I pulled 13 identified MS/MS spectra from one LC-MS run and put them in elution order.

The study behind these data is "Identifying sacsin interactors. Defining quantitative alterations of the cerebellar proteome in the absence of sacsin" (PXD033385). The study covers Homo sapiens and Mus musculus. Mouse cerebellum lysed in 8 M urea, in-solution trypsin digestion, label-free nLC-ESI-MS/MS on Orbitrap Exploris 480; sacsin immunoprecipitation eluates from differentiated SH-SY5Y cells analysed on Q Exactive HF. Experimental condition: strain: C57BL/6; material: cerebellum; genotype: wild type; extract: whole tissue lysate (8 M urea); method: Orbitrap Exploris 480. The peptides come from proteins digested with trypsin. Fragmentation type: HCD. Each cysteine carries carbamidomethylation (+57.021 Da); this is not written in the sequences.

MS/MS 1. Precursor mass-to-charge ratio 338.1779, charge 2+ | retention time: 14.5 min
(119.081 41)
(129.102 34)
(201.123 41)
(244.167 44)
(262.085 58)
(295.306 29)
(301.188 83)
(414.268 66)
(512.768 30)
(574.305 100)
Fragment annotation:
- 129.102: y1-H2O
- 244.167: y2
- 301.188: y3
Match: VMGSGPK (very likely, 90%)
Molecular formula: C28H50N8O9S

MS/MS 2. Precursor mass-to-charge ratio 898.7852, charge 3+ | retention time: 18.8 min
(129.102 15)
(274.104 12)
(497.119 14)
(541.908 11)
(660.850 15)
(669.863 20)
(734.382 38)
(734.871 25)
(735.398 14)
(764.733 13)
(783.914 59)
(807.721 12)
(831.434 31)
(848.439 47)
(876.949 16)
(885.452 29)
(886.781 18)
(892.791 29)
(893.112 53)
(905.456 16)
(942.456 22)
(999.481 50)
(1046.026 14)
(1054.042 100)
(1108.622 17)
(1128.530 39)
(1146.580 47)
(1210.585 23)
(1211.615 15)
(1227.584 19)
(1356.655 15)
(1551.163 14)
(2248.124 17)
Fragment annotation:
- 129.102: y1-H2O
- 274.104: b3
- 660.850: b13-H2O++
- 669.863: b13++
- 734.382: b14++
- 783.914: b15++
- 831.434: y24+++
- 848.439: b16++
- 876.949: b17++
- 885.452: y8
- 892.791: p-H2O+++
- 893.112: p-NH3+++
- 905.456: b18++
- 942.456: y9
- 999.481: y10
- 1054.042: y20++
- 1128.530: y11
- 1146.580: b23++
- 1210.585: b24++
- 1227.584: y12
- 1356.655: y13
Match: SDAEGKPARQGKLEVEGGPGEQAQQK (very likely, 90%)
Molecular formula: C111H184N36O42
Organism: Mus musculus

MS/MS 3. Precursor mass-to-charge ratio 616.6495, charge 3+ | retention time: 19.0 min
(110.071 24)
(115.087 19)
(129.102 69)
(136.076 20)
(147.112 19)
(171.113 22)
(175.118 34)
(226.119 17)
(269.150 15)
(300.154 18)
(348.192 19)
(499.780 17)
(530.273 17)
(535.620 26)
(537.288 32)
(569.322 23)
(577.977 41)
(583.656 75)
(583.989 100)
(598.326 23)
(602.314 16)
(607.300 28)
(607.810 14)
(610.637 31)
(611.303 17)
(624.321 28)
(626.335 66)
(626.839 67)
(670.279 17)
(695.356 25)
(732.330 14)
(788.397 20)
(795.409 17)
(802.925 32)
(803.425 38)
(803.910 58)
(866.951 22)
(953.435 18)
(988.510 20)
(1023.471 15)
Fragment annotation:
- 136.076: Imm-Y
- 175.118: y1
- 598.326: b5
- 610.637: p-H2O+++
- 732.330: y6
- 988.510: b8
- 1023.471: y8
Match: RLQEAQVYKEEGNQR (very likely, 90%)
Molecular formula: C77H126N26O27
Organism: Mus musculus

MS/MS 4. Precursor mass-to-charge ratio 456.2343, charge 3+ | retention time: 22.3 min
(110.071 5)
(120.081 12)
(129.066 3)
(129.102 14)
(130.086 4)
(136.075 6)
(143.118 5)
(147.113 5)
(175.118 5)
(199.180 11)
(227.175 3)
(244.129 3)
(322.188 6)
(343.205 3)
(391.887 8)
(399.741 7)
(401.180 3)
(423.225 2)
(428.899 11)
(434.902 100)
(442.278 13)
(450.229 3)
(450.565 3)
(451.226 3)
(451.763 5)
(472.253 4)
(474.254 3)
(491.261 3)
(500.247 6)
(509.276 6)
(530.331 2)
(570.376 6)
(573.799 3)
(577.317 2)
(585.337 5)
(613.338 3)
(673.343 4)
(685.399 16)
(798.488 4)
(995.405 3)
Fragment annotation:
- 120.081: Imm-F
- 175.118: y1
- 322.188: y2
- 401.180: b3
- 434.902: p-CH4SO+++
- 450.229: p-H2O+++
- 450.565: p-NH3+++
- 451.226: y3
- 472.253: a4
- 500.247: b4
- 585.337: a5
- 613.338: b5
Match: ERDVIM(+15.99)REFR (very likely, 90%)
Molecular formula: C57H95N19O18S

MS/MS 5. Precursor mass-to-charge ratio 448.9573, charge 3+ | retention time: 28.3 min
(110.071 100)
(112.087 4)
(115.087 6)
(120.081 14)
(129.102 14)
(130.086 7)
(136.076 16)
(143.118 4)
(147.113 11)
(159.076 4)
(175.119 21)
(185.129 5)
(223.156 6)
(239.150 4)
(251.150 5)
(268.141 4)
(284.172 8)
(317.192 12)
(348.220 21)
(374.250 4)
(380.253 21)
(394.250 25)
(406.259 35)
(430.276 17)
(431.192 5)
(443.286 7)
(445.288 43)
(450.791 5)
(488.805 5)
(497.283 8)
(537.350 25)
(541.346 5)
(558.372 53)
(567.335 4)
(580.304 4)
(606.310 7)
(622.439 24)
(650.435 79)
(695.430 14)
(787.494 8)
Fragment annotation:
- 110.071: Imm-H
- 112.087: Imm-R-NH3
- 120.081: b2-NH3++
- 129.102: y1-H2O
- 130.086: y1-NH3
- 147.113: y1
- 185.129: int(AL)
- 223.156: int(LH-CO)
- 239.150: b2-NH3
- 251.150: int(LH)
- 348.220: y6++
- 374.250: y3
- 394.250: b7++
- 443.286: p-NH3+++
- 445.288: y4
- 450.791: b8++
- 488.805: y9++
- 537.350: b5
- 541.346: y5-NH3
- 558.372: y5
- 622.439: a6
- 650.435: b6
- 695.430: y6
- 787.494: b7
Match: VRLPALHIAARK (near certain, 99%)
Molecular formula: C61H109N21O13

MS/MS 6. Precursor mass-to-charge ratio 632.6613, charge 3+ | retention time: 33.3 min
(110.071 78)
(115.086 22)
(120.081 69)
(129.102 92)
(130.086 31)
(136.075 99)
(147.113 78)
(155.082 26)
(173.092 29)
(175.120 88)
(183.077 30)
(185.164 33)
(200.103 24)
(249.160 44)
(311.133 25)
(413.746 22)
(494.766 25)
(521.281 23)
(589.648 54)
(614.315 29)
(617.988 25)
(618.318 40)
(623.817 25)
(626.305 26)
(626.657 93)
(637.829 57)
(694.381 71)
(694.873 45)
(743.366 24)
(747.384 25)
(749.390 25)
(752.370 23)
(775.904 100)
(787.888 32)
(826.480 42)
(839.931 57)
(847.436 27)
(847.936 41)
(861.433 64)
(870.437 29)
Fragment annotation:
- 120.081: Imm-F
- 136.075: Imm-Y
- 173.092: a2
- 175.120: y1
- 183.077: b2-H2O
- 200.103: int(AQ)
- 311.133: b3-H2O
- 521.281: y4
- 589.648: y14+++
- 626.657: p-H2O+++
- 637.829: y10-NH3++
- 694.381: y11-NH3++
- 743.366: b12-H2O++
- 749.390: y6
- 752.370: b12++
- 775.904: y12-NH3++
- 787.888: b13++
- 839.931: y13-NH3++
- 861.433: b14++
Match: EAQYIRTERVEQAFR (very likely, 90%)
Molecular formula: C82H130N26O26

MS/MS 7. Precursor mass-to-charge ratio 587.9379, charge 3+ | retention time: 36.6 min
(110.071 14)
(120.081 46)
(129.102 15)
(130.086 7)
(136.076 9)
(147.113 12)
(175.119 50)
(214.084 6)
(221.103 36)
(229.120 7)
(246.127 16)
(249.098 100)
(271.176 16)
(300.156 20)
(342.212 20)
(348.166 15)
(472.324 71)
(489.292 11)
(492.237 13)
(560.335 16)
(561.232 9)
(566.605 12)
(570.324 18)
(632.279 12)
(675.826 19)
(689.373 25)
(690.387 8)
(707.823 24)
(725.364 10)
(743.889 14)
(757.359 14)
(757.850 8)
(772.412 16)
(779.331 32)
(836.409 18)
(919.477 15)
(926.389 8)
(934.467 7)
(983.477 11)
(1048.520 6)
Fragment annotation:
- 110.071: Imm-H
- 120.081: Imm-F
- 129.102: y1-H2O
- 130.086: y1-NH3
- 147.113: y1
- 221.103: a2
- 249.098: b2
- 348.166: b3
- 489.292: y3
- 492.237: y7++
- 560.335: y4
- 566.605: p-CH4SO+++
- 632.279: b7-H2O
- 675.826: y12-CH4SO++
- 689.373: y5
- 707.823: y12++
- 725.364: y13-CH4SO++
- 757.359: y13++
- 772.412: y6-CH4SO
- 779.331: b8
- 836.409: y6
- 919.477: y7-CH4SO
- 926.389: b9
- 983.477: y7
- 1048.520: y8-CH4SO
Match: (-17.03)-QHVGSSAEFM(+15.99)EAWRK (near certain, 99%)
Molecular formula: C77H112N22O24S

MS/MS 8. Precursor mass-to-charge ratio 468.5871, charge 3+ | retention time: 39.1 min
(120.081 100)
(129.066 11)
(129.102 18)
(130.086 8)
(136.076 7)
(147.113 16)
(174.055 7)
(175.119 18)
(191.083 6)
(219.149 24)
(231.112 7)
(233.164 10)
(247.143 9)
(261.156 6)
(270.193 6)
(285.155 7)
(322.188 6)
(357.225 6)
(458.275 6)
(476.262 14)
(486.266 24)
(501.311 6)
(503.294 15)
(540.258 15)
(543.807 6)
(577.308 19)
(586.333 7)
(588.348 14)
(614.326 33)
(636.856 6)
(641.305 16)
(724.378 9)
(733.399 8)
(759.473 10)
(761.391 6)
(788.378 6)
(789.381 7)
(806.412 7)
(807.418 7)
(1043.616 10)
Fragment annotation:
- 129.102: y1-H2O
- 130.086: y1-NH3
- 147.113: y1
- 191.083: a2
- 261.156: y3
- 543.807: y10++
- 636.856: y12++
Match: MSVVWERGVVGGK (very likely, 90%)
Molecular formula: C62H102N18O17S
Organism: Mus musculus
Likely interfering peptide: RISEQFTAM(+15.99)FR (3+), giving y1 175.119, b2 270.193, y2 322.188, b3 357.225, b4 486.266, y4 540.258, b5 614.326, y5 641.305, b6 761.391, y6 788.378

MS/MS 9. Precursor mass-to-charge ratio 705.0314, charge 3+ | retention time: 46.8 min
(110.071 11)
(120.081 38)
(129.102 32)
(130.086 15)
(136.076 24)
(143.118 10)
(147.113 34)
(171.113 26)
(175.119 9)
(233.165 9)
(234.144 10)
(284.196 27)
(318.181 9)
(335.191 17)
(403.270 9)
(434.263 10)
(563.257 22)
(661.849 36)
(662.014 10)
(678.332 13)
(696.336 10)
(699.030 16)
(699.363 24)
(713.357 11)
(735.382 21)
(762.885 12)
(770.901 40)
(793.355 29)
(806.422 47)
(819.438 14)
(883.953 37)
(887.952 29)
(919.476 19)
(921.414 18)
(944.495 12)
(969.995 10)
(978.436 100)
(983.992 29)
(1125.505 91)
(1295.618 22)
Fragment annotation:
- 129.102: y1-H2O
- 130.086: y1-NH3
- 147.113: y1
- 699.030: p-H2O+++
- 699.363: p-NH3+++
- 713.357: b11++
- 762.885: b12++
- 819.438: b13++
- 883.953: b14++
- 919.476: b15++
- 983.992: b16++
Match: EQREELERLNQVLEAEK (very likely, 90%)
Molecular formula: C88H149N27O33
Likely interfering peptide: IGIFGQDEDVTSK (2+), giving b2 171.113, y2 234.144, b3 284.196, y3 335.191, y4 434.263, y6 678.332, y7 793.355, y8 921.414, y9 978.436, y10 1125.505, y12 1295.618

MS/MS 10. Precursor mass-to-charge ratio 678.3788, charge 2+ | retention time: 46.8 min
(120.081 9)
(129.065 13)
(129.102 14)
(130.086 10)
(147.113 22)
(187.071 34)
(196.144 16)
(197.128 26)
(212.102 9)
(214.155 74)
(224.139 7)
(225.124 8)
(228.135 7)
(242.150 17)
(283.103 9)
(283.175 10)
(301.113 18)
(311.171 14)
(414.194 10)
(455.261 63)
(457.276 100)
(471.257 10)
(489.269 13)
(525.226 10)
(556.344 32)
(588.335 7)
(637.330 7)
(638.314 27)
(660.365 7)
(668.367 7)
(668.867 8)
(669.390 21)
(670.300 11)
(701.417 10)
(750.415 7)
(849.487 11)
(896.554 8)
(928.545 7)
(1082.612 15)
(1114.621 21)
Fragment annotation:
- 129.102: y1-H2O
- 130.086: y1-NH3
- 147.113: y1
- 414.194: b4
- 588.335: y6
- 637.330: b6-H2O
- 638.314: b6-NH3
- 701.417: y7
- 750.415: b7-H2O
Match: ENVALQLGLSPSK (very likely, 90%)
Molecular formula: C59H102N16O20
Organism: Mus musculus

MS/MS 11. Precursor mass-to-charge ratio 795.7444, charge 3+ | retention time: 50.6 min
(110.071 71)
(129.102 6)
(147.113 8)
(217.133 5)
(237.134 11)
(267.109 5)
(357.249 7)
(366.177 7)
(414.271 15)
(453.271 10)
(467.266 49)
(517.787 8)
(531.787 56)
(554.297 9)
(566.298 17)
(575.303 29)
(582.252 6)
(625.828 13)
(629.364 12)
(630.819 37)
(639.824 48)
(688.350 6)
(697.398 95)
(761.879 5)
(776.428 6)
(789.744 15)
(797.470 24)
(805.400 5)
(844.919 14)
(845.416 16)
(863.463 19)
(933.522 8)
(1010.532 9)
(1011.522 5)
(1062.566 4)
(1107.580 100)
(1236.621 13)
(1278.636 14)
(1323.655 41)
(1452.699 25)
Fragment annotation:
- 110.071: Imm-H
- 129.102: y1-H2O
- 147.113: y1
- 237.134: int(VH)
- 267.109: int(HE)
- 357.249: y3
- 366.177: int(VHE)
- 414.271: y4
- 467.266: b9++
- 531.787: b10++
- 554.297: y10++
- 566.298: b11-H2O++
- 575.303: b11++
- 629.364: y6
- 630.819: b12-H2O++
- 639.824: b12++
- 688.350: b13++
- 697.398: b7
- 761.879: b14++
- 776.428: y7
- 789.744: p-H2O+++
- 805.400: b15++
- 844.919: y15++
- 845.416: y15++ isotope
- 863.463: y8
- 933.522: b9
- 1010.532: y9
- 1062.566: b10
- 1107.580: y10
- 1236.621: y11
- 1278.636: b12
- 1323.655: y12
- 1452.699: y13
Match: IRGAALDVHESEPFSFSQGPLK (near certain, 99%)
Molecular formula: C107H165N29O33

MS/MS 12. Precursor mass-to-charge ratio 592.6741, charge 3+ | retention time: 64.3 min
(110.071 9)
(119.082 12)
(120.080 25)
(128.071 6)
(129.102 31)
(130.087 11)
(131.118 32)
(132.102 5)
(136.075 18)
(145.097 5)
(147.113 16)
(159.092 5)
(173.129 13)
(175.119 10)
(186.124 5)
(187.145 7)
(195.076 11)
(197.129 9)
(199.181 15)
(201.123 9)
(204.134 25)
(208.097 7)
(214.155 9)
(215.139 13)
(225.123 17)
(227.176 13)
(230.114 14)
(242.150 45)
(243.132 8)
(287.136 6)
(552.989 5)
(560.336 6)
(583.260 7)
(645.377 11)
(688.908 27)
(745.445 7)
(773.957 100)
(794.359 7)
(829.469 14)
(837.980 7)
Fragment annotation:
- 136.075: Imm-Y
- 175.119: y1
- 230.114: b2
- 242.150: int(LGA)
- 287.136: b3
- 560.336: y10++
- 688.908: y13++
- 745.445: y14++
- 773.957: y15++
- 829.469: y16-NH3++
- 837.980: y16++
Match: TQGLSGLYRGLGATLLR (very likely, 90%)
Molecular formula: C78H134N24O23
Organism: Mus musculus

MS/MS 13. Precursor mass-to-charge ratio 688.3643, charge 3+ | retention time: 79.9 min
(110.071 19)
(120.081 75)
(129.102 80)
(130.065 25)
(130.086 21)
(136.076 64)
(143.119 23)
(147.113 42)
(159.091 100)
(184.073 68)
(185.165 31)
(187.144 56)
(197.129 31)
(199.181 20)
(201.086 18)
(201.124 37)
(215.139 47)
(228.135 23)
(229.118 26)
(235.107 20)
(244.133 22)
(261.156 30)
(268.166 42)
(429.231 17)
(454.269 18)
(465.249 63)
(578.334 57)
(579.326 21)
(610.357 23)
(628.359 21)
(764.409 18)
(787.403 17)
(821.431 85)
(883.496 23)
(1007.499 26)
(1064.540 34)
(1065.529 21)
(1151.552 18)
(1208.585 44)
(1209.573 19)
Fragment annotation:
- 120.081: Imm-F
- 129.102: y1-H2O
- 130.086: y1-NH3
- 147.113: y1
- 159.091: Imm-W
- 187.144: a2
- 197.129: b2-H2O
- 215.139: b2
- 228.135: int(VQ)
- 244.133: y2-NH3
- 261.156: y2
- 268.166: b3-H2O
- 454.269: b5-H2O
- 465.249: y4
- 578.334: y5
- 610.357: b7-H2O
- 628.359: b7
- 764.409: y6
- 787.403: y15-H2O++
- 821.431: y7
- 1007.499: y8
- 1064.540: y9
- 1151.552: y10
- 1208.585: y11
Match: LTAVSVGVQGSGWGWLGFNK (near certain, 99%)
Molecular formula: C96H143N25O26
Organism: Mus musculus